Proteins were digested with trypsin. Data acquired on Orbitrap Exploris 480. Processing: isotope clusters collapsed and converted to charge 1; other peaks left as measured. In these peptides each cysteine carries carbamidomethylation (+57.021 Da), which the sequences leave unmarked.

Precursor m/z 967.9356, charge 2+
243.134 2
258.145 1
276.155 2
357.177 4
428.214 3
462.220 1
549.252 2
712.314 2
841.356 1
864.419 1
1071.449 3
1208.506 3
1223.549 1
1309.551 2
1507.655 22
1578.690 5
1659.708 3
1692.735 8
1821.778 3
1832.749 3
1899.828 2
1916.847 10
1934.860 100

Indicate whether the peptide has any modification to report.
No, there is none to report.

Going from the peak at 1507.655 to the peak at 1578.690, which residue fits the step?
Peak-to-peak difference 71.035; matches alanine (A), residue mass 71.037.

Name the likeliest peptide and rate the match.
IENAPTTHTEEYSGEEK
Estimated confidence: 0.99

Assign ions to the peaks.
b2 243.134, y2-18 258.145, y2 276.155, b3 357.177, b4 428.214, y4 462.220, y5 549.252, y6 712.314, y7 841.356, b8 864.419, y9 1071.449, y10 1208.506, b11 1223.549, y11 1309.551, y13 1507.655, y14 1578.690, b15 1659.708, y15 1692.735, y16 1821.778, p 1934.860